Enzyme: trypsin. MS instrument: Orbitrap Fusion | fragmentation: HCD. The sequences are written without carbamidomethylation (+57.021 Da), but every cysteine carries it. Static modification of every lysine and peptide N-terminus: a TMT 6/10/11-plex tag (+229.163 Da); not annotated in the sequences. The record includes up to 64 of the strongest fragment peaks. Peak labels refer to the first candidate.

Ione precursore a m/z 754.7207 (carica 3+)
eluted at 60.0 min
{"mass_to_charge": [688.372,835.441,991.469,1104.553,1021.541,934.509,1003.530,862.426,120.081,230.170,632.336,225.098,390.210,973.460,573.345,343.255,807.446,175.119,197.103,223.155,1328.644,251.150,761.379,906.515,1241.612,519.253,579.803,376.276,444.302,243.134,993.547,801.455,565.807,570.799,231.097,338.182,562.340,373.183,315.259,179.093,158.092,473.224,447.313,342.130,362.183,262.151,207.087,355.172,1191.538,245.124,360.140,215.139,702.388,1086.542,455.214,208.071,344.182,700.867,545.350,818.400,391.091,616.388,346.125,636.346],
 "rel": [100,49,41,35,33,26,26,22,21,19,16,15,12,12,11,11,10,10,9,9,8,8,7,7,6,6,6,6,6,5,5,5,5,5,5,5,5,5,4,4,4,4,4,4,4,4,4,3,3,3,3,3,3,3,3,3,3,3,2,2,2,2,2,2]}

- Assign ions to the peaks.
    175.119 y1 +R
  262.151 y2 +S
  390.210 y3 +Q
  519.253 y4 +E
  632.336 y5 +L
  761.379 y6 +E
  862.426 y7 +T
  991.469 y8 +E
  1104.553 y9 +L
  1241.612 y10 +H
  1328.644 y11 +S
  343.255 b1 +L
  444.302 b2 +T
  573.345 b3 +E
  688.372 b4 +D
  835.441 b5 +F
  934.509 b6 +V
  1021.541 b7 +S
  579.803 b8++ +H
  636.346 b9++ +L
  700.867 b10++ +E
  158.092 y1-NH3
  245.124 y2-NH3
  373.183 y3-NH3
  973.460 y8-H2O
  1086.542 y9-H2O
  1003.530 b7-H2O
  570.799 b8-H2O++
  315.259 a1
  545.350 a3
  807.446 a5
  906.515 a6
  993.547 a7
  197.103 SH-CO internal
  207.087 SH-H2O internal
  215.139 LE-CO internal
  223.155 HL-CO internal
  225.098 SH internal
  231.097 TE internal
  243.134 LE internal
  251.150 HL internal
  338.182 SHL internal
  342.130 ETE-H2O internal
  344.182 LET internal
  346.125 TED internal
  360.140 ETE internal
  473.224 LETE internal
  120.081 imm(F)
  230.170 whole tag

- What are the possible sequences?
  1. LTEDFVSHLETELEQSR 99%

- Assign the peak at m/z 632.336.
  The ion at m/z 632.336 is y5, corresponding to the last 5 residues (LEQSR), charge 1+.

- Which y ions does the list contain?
  y1, y2, y3, y4, y5, y6, y7, y8, y9, y10 and y11.

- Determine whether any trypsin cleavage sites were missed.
  No missed cleavages.

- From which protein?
  Ecotropic viral integration site 5-like (Evi5l, A0A0G2K1A4), residues 468 to 484.